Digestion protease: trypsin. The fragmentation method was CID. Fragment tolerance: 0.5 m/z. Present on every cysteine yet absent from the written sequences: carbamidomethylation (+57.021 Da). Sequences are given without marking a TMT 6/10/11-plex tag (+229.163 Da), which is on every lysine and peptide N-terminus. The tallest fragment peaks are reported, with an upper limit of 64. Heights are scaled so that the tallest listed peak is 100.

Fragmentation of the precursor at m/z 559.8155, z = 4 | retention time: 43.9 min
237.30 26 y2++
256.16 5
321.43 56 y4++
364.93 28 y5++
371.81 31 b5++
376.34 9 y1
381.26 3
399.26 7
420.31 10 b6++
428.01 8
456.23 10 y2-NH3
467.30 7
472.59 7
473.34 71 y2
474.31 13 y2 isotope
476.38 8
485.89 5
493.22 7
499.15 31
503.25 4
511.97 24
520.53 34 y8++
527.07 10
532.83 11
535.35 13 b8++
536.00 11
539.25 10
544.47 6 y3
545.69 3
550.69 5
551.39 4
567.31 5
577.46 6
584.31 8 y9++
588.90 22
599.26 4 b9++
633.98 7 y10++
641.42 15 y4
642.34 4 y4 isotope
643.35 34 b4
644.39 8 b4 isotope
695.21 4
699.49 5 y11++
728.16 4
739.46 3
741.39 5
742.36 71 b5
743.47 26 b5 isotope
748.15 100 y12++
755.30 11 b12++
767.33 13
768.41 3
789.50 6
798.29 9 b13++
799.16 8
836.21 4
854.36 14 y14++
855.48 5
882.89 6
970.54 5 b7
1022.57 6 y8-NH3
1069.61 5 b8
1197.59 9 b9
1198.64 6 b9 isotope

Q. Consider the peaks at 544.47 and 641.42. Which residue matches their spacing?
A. Difference 96.95, in line with proline (P) (residue mass 97.05).

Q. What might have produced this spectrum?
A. VEANVPMVQPDVSPAPK, probability 99%

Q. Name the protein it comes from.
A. NHS-like protein 1 (NHSL1, Q5SYE7), residues 1280 to 1296.

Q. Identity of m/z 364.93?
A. The peak at m/z 364.93 is the ion y5++, which here means the last 5 residues (SPAPK), charge 2+.

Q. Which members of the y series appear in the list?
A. y1, y2, y3, y4, y5, y8, y9, y10, y11, y12 and y14.

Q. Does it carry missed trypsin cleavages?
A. No site was missed.